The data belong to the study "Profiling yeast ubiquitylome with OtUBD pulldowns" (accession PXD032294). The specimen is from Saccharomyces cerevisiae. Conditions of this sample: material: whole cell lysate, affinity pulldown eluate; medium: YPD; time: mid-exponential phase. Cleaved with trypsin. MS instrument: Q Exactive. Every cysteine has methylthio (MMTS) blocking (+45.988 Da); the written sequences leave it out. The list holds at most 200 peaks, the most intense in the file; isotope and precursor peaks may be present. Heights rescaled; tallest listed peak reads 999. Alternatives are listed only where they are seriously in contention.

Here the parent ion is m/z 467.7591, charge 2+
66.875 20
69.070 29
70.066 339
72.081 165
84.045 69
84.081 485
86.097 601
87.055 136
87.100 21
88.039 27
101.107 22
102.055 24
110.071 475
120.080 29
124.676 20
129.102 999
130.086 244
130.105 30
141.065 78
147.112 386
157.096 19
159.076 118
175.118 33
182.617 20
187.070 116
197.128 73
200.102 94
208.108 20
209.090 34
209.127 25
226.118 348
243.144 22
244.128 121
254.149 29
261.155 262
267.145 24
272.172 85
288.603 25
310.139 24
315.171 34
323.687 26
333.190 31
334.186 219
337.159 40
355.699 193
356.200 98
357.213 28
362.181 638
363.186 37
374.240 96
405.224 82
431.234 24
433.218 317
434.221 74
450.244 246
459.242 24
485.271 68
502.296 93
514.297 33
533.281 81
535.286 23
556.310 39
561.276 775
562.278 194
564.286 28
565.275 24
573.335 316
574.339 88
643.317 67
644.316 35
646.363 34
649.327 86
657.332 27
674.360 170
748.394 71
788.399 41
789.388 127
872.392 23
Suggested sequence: [-17.0265]-QLHAQINK
Conf.: confident
Modifications: cyclisation to pyroglutamate on the N-terminus
Share of listed intensity explained: 78%
Bond coverage: 6 of 7
From protein: Guanine nucleotide-binding protein subunit beta (STE4, P18851)
Organism: Saccharomyces cerevisiae
Peak annotations: 84.045 a1, 84.081 K-NH3 immonium, 86.097 L/I immonium, 87.055 N immonium, 87.100 L/I immonium iso1, 101.107 K immonium, 110.071 H immonium, 129.102 y1-H2O, 130.086 y1-NH3, 130.105 y1-H2O iso1, 147.112 y1, 197.128 a2, 200.102 int(AQ), 208.108 b4-H2O++, 243.144 y2-H2O, 244.128 y2-NH3, 261.155 y2, 334.186 a3, 337.159 int(HAQ), 355.699 y6++, 356.200 y6++ iso1, 357.213 y3-NH3, 362.181 b3, 363.186 b3 iso1, 374.240 y3, 405.224 a4, 433.218 b4, 434.221 b4 iso1, 450.244 int(LHAQ), 459.242 p-NH3++, 485.271 y4-NH3, 502.296 y4, 533.281 a5, 556.310 y5-NH3, 561.276 b5, 562.278 b5 iso1, 573.335 y5, 574.339 y5 iso1, 646.363 a6, 657.332 b6-NH3, 674.360 b6, 788.399 b7